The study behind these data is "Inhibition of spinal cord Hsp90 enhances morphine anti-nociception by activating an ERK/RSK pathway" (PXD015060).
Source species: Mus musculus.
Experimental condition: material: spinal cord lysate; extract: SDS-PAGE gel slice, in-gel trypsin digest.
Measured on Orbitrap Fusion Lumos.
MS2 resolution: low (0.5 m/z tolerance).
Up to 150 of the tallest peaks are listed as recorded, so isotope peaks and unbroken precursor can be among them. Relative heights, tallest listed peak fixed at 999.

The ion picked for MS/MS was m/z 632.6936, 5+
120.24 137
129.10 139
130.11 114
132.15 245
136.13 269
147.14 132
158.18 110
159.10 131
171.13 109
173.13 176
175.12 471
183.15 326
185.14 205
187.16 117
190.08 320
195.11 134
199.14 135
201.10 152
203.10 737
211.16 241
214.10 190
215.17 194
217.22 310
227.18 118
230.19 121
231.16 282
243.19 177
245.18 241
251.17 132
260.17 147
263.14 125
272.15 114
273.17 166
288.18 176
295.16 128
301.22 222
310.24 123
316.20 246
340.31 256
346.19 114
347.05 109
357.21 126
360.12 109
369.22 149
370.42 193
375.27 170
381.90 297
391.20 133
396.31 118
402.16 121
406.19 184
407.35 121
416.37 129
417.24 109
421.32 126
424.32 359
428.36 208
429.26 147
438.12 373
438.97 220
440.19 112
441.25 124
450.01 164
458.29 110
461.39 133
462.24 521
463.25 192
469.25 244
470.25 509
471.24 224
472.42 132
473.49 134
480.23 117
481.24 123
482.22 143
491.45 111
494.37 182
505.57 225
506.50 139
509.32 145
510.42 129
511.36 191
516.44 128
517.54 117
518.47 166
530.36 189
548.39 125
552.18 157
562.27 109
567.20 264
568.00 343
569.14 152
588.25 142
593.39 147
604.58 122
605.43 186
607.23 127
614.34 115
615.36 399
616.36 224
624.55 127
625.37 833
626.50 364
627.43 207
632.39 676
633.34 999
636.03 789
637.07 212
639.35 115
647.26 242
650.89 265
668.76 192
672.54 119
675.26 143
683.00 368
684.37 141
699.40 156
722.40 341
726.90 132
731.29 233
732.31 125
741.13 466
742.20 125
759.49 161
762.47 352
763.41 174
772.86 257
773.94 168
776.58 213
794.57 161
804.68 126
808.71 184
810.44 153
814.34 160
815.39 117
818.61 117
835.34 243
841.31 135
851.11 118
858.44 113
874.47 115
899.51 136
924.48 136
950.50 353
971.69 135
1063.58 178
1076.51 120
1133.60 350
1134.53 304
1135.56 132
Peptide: M(+15.99)M(+15.99)S(+79.97)FGSADALLGAPFAPLHGGGSLHYSLSR, favoured, 65%; alternatively M(+15.99)M(+15.99)SFGS(+79.97)ADALLGAPFAPLHGGGSLHYSLSR, outside chance, 30%
Species: Mus musculus
Assigned peaks (best match): 136.13 -> imm(Y) | 175.12 -> y1 | 245.18 -> y2-NH3 | 295.16 -> b2 | 357.21 -> y3-H2O | 375.27 -> y3 | 381.90 -> y6 2+ | 462.24 -> y4 | 463.25 -> y4 13C | 625.37 -> y5 | 626.50 -> y5 13C | 741.13 -> y22 3+ or y14 2+ | 762.47 -> y6 | 763.41 -> y6 13C | 776.58 -> y15 2+ | 841.31 -> b8-H3PO4 | 858.44 -> y7-NH3 | 1076.51 -> y10 | 1133.60 -> y11 | 1134.53 -> y11 13C